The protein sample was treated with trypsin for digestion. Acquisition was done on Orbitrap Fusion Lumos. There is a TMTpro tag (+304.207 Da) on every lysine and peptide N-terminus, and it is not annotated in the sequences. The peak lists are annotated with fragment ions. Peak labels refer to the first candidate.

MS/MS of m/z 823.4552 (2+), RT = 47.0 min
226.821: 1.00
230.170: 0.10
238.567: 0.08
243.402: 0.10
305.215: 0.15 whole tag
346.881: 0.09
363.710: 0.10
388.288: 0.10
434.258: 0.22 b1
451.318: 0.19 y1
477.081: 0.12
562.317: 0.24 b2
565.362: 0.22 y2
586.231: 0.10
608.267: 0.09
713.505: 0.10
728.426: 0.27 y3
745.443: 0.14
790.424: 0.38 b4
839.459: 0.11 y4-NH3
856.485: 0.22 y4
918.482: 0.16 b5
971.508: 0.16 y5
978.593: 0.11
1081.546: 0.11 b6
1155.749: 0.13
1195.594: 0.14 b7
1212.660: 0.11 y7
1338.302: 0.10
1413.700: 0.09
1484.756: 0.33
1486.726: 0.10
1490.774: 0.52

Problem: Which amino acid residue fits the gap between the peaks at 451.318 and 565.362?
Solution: Here the gap is 114.044, a match for asparagine (N) with its residue mass of 114.043.

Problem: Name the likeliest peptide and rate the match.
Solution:
1. EQIN(deam)QYNK (99%)

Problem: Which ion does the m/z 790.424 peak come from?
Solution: m/z 790.424 = b4; the first 4 residues (EQIN), charge 1+.